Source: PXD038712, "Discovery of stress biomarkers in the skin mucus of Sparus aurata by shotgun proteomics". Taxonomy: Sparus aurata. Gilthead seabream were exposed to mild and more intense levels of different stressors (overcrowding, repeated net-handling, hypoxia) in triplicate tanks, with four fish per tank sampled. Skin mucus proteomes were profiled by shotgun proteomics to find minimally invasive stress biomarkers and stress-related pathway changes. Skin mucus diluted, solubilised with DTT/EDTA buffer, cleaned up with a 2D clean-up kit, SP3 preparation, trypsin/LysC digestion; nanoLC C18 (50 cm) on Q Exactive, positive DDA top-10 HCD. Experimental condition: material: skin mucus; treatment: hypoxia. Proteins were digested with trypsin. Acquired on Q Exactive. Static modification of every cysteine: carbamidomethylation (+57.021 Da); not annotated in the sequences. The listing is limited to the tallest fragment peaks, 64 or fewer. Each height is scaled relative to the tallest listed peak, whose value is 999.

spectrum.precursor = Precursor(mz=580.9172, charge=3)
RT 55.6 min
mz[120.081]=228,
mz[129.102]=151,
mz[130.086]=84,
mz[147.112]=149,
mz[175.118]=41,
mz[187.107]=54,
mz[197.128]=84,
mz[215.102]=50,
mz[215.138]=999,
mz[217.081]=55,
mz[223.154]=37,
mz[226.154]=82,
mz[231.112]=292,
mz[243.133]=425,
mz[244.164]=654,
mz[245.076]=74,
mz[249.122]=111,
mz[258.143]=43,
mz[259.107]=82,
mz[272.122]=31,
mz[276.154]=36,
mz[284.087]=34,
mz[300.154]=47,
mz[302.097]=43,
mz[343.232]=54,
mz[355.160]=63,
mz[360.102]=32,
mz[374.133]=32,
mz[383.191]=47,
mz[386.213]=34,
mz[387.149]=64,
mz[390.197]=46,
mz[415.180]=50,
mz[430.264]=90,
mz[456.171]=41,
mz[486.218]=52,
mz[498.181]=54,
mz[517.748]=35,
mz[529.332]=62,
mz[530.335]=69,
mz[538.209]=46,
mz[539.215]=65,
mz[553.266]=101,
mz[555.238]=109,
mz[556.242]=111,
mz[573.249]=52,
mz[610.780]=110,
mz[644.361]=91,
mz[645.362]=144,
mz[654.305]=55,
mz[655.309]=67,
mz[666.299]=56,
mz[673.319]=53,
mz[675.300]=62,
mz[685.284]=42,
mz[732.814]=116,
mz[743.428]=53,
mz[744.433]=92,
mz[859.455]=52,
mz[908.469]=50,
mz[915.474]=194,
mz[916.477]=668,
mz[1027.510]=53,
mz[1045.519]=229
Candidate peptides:
* EFDEDAEDRMINEK (prob. 99%)
Precursor mass error: -0.6 ppm
Explained intensity: 20%
Cleavages seen: 8 of 13
Protein match: Septin 9a (SEPTIN9, A0A671XAH9)
Residues: 537-550
Taxon: Sparus aurata
Measured neutral mass: 1739.730 Da
Stretches of unproven order: E1-F2, E7-I11
Matched peaks:
120.08,immonium F
129.10,y1-H2O
147.11,y1
732.81,y12^2+
249.12,a2
610.78,y10^2+
553.27,y9^2+
130.09,y1-NH3
259.11,b2-H2O
675.30,y11^2+
666.30,y11-H2O^2+
390.20,y3
258.14,y2-H2O
276.15,y2
517.75,y8^2+
374.13,b3-H2O